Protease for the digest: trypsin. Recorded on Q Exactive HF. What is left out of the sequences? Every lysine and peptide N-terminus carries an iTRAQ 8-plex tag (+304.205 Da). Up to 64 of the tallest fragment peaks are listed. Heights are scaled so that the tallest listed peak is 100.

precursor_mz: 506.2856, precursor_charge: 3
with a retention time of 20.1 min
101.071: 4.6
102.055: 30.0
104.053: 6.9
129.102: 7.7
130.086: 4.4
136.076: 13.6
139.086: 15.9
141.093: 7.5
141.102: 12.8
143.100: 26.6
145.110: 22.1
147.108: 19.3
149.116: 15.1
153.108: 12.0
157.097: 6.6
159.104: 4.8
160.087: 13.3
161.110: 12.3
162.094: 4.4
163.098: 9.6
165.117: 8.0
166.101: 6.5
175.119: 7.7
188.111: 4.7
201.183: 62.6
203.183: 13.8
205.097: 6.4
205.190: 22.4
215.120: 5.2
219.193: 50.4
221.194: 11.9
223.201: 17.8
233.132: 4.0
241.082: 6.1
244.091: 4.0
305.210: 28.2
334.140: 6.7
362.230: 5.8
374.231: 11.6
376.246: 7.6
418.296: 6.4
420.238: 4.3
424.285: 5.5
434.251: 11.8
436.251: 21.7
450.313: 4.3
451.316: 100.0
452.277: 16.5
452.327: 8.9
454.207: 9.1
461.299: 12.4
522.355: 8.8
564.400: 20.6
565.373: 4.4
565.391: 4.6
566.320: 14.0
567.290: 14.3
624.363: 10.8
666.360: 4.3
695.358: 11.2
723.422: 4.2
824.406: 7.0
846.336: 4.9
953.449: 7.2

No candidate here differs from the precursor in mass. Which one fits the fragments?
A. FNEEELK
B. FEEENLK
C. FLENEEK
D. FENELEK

(A)
Per candidate, the matched b and y ions number 7 for A, 4 for B, 3 for C and 4 for D.

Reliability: near certain
Fragment assignments: imm. E 102.055 | whole tag 305.210 | a1 424.285 | y1 451.316 | b1 452.277 | y2 564.400 | b2 566.320 | b3 695.358 | b4 824.406 | b5 953.449